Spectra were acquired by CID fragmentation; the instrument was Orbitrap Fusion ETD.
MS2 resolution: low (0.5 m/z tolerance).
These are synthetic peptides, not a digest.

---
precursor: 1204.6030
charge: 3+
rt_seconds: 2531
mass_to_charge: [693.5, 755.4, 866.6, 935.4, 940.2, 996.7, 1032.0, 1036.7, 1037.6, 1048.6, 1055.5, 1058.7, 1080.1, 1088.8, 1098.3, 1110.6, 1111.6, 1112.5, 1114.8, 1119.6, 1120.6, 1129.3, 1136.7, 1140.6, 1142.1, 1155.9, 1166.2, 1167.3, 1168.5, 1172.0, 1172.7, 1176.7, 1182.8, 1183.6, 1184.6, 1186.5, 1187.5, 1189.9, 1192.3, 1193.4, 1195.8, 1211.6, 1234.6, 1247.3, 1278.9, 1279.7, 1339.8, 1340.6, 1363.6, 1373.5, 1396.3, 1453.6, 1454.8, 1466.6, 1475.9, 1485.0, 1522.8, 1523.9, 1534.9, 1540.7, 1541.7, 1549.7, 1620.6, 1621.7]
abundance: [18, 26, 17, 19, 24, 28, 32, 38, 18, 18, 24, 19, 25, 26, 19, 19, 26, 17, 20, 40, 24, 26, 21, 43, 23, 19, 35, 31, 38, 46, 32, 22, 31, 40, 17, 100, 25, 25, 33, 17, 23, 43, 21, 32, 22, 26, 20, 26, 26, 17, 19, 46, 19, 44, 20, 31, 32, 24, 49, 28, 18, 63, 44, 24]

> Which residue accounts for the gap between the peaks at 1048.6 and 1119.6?
Here the gap is 71.0, a match for alanine (A) with its residue mass of 71.0.

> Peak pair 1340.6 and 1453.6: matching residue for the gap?
gap=113.0; residue=leucine or isoleucine (L/I); residue mass=113.1

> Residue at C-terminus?
Residue: lysine (K).

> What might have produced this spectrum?
TSNQLHC[Carbamidomethyl]TLGVEISPKLLAGEEDALNQTSEQTK
Confidence: 0.99

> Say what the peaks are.
y8+ (935.4) | b17++ (940.2) | b18++ (996.7) | b19++ (1032.0) | y19++ (1036.7) | y9+ (1048.6) | b9+ (1055.5) | y20++ (1080.1) | y10+ (1119.6) | y10+ isotope (1120.6) | y21++ (1136.7) | y31+++ (1142.1) | b22++ (1189.9) | b11+ (1211.6) | y11+ (1234.6) | b23++ (1247.3) | b12+ (1340.6) | y12+ (1363.6) | b26++ (1396.3) | b13+ (1453.6) | b13+ isotope (1454.8) | y27++ (1466.6) | y28++ (1534.9) | b14+ (1540.7) | b14+ isotope (1541.7) | y14+ (1549.7) | y15+ (1620.6) | y15+ isotope (1621.7)

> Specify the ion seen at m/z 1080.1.
The ion observed at m/z 1080.1 is y20++. It represents the last 20 residues (SPKLLAGEEDALNQTSEQTK), charge 2+.

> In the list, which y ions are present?
y8, y9, y10, y11, y12, y14, y15, y19, y20, y21, y27, y28 and y31.